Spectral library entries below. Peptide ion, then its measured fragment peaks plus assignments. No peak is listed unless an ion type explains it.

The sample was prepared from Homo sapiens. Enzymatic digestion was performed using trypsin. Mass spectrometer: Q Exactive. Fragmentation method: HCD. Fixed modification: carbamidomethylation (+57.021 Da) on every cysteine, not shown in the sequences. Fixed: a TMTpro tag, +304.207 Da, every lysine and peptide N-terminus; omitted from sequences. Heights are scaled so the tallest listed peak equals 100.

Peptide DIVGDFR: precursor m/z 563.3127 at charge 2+
804.444 : 7 [b5]
706.388 : 15 [y6]
689.421 : 1 [b4]
632.394 : 2 [b3]
593.304 : 1 [y5]
576.277 : 2 [y5-NH3]
533.325 : 9 [b2]
505.330 : 3 [a2]
494.235 : 2 [y4]
477.209 : 2 [y4-NH3]
420.241 : 16 [b1]
420.189 : 2 [y3-NH3]
392.246 : 2 [a1]
322.187 : 100 [y2]
305.214 : 3 [cleaved tag]
305.160 : 14 [y2-NH3]
304.177 : 1 [y2-H2O]
272.124 : 2 [internal VGD]
213.160 : 1 [internal IV]
185.165 : 2 [internal IV-CO]
175.119 : 26 [y1]
158.092 : 10 [y1-NH3]
157.108 : 1 [y1-H2O]
120.081 : 24 [imm F]
112.087 : 3 [imm R-NH3]
P(correct): 99%

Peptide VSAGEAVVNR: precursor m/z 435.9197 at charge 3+
748.415 : 19 [b5]
619.374 : 20 [b4]
562.352 : 10 [b3]
558.335 : 29 [y5]
491.314 : 28 [b2]
487.298 : 26 [y4]
473.305 : 23 [b2-H2O]
404.283 : 30 [b1]
388.230 : 39 [y3]
376.287 : 13 [a1]
305.214 : 86 [cleaved tag]
289.162 : 17 [y2]
272.135 : 19 [y2-NH3]
175.119 : 100 [y1]
158.092 : 24 [y1-NH3]
112.087 : 13 [imm R-NH3]
102.055 : 35 [imm E]
P(correct): 99%

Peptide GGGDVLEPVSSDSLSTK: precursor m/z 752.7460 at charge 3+
1324.728 : 3 [y10]
1128.610 : 14 [b9]
1110.601 : 3 [b9-H2O]
1041.574 : 5 [y7]
1029.552 : 3 [b8]
954.541 : 5 [y6]
932.499 : 100 [b7]
904.505 : 11 [a7]
839.514 : 13 [y5]
803.456 : 52 [b6]
775.462 : 7 [a6]
690.373 : 98 [b5]
662.378 : 8 [a5]
639.399 : 67 [y3]
621.388 : 5 [y3-H2O]
591.305 : 88 [b4]
573.251 : 5 [internal PVSSDS]
552.367 : 34 [y2]
486.219 : 11 [internal PVSSD]
476.279 : 4 [b3]
451.319 : 40 [y1]
419.257 : 3 [b2]
377.130 : 6 [internal SSDS]
371.192 : 3 [internal PVSS]
362.235 : 5 [b1]
305.214 : 9 [cleaved tag]
290.098 : 7 [internal SSD]
284.160 : 20 [internal PVS]
272.087 : 8 [internal SSD-H2O]
266.149 : 9 [internal PVS-H2O]
243.134 : 9 [internal LE]
203.066 : 6 [internal SD]
201.123 : 2 [internal SL]
197.128 : 25 [internal PV]
187.107 : 4 [internal VS]
175.071 : 6 [internal SS]
173.128 : 4 [internal SL-CO]
169.133 : 48 [internal PV-CO]
157.061 : 3 [internal SS-H2O]
147.076 : 2 [internal SS-CO]
102.055 : 9 [imm E]
P(correct): 99%

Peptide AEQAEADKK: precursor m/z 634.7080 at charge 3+
1069.685 : 12 [y4]
1019.496 : 74 [b7]
998.648 : 11 [y3]
904.469 : 23 [b6]
883.621 : 18 [y2]
833.432 : 60 [b5]
805.435 : 12 [a5]
763.936 : 15 [y8++]
704.389 : 52 [b4]
699.416 : 14 [y7++]
676.393 : 13 [a4]
605.357 : 17 [a3]
535.346 : 17 [y4++]
505.294 : 82 [b2]
499.828 : 11 [y3++]
477.299 : 20 [a2]
451.320 : 81 [y1]
442.314 : 55 [y2++]
376.251 : 99 [b1]
348.256 : 43 [a1]
305.214 : 100 [cleaved tag]
102.055 : 11 [imm E]
P(correct): 99%

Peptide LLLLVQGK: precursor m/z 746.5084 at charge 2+
1074.715 : 11 [y7]
984.673 : 9 [b6]
961.634 : 12 [y6]
856.617 : 28 [b5]
848.549 : 23 [y5]
757.549 : 70 [b4]
735.466 : 33 [y4]
729.554 : 9 [a4]
644.465 : 89 [b3]
636.399 : 37 [y3]
619.371 : 17 [y3-NH3]
618.384 : 6 [y3-H2O]
616.470 : 8 [a3]
531.381 : 90 [b2]
508.340 : 49 [y2]
503.386 : 8 [a2]
451.318 : 26 [y1]
418.297 : 100 [b1]
390.303 : 33 [a1]
340.259 : 6 [internal LLL]
305.213 : 36 [cleaved tag]
227.175 : 10 [internal LL]
199.180 : 4 [internal LL-CO]
101.071 : 4 [imm Q]
P(correct): 99%

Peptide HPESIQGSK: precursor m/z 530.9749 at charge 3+
836.513 : 2 [y5]
755.399 : 5 [b4]
737.390 : 5 [b4-H2O]
727.405 : 3 [a4]
723.432 : 9 [y4]
706.406 : 12 [y4-NH3]
668.368 : 4 [b3]
640.370 : 3 [a3]
595.373 : 32 [y3]
538.353 : 9 [y2]
451.320 : 20 [y1]
442.273 : 100 [b1]
425.740 : 2 [b5-H2O++]
414.278 : 38 [a1]
378.204 : 21 [b4++]
369.199 : 34 [b4-H2O++]
353.215 : 8 [y4-H2O++]
334.688 : 22 [b3++]
314.134 : 22 [internal PES]
305.214 : 22 [cleaved tag]
296.124 : 17 [internal PES-H2O]
270.167 : 2 [b2++]
269.680 : 3 [y2++]
227.103 : 15 [internal PE]
221.640 : 7 [b1++]
201.123 : 3 [internal SI]
199.108 : 11 [internal PE-CO]
173.129 : 8 [internal SI-CO]
110.072 : 32 [imm H]
102.055 : 6 [imm E]
101.071 : 8 [imm Q]
P(correct): 99%